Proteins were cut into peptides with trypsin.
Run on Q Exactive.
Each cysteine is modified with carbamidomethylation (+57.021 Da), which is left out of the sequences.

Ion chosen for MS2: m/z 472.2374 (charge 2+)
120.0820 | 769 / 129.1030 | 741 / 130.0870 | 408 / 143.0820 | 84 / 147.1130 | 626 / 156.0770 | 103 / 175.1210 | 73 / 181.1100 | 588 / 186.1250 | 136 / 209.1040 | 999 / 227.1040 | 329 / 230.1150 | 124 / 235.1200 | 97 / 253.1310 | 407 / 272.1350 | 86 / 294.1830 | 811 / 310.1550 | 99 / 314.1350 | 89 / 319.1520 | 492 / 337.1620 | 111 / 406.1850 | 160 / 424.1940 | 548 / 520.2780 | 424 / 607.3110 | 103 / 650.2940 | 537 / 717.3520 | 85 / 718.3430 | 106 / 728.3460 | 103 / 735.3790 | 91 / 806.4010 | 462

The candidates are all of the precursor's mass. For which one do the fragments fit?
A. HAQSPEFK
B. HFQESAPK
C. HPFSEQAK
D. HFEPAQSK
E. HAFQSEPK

Pick A, HAQSPEFK. b and y ion matches: 10 for A, 2 for B, 3 for C, 2 for D and 4 for E.

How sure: 99%
Peak assignments: {"y1": 147.1130, "y2": 294.1830, "y4": 520.2780, "y5": 607.3110, "y6": 735.3790, "y7": 806.4010, "b2": 209.1040, "b3": 337.1620, "b4": 424.1940, "b6": 650.2940, "y1-H2O": 129.1030, "y1-NH3": 130.0870, "y6-H2O": 717.3520, "y6-NH3": 718.3430, "b3-H2O": 319.1520, "b4-H2O": 406.1850, "a2": 181.1100, "int(PE)": 227.1040, "int(SPE)": 314.1350, "immonium F": 120.0820}